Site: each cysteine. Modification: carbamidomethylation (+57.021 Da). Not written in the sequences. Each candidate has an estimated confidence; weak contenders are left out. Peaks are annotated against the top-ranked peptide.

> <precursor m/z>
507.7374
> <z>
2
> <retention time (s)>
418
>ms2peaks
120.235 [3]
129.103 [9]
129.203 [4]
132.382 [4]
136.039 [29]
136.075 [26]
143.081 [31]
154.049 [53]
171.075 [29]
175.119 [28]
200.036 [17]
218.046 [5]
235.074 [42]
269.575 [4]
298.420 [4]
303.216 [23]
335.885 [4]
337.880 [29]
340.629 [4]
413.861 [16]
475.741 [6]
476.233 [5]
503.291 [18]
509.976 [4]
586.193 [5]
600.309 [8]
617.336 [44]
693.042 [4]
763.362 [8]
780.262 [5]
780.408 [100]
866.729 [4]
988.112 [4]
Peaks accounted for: 780.41 [y(6)], 617.34 [y(5)], 235.07 [b(2)], 171.08 [b(2)-CH4SO], 175.12 [y(1)], 136.08 [imm(Y)], 303.22 [y(2)], 503.29 [y(4)], 763.36 [y(6)-NH3], 600.31 [y(5)-NH3], 475.74 [prec-CH4SO++]
Interpretation: SM(+15.99)YNAEKR
Certainty: almost certain, 99%
Could also be: -
Modified residues: oxidation on M2 | Calculated mass: 1013.4600 Da | Intensity explained: 57% | Bond coverage: 5 of 7 | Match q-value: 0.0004

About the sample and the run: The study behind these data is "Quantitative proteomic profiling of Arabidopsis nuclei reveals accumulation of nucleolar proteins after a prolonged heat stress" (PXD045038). The biological material was derived from Arabidopsis thaliana. Sample conditions: strain: Col-0; material: seedling nuclei; time: 15-day-old seedlings; medium: MS medium with 1% sucrose; extract: nuclear protein extract. Digestion enzyme: trypsin. What were the spectra measured on? Q Exactive Plus.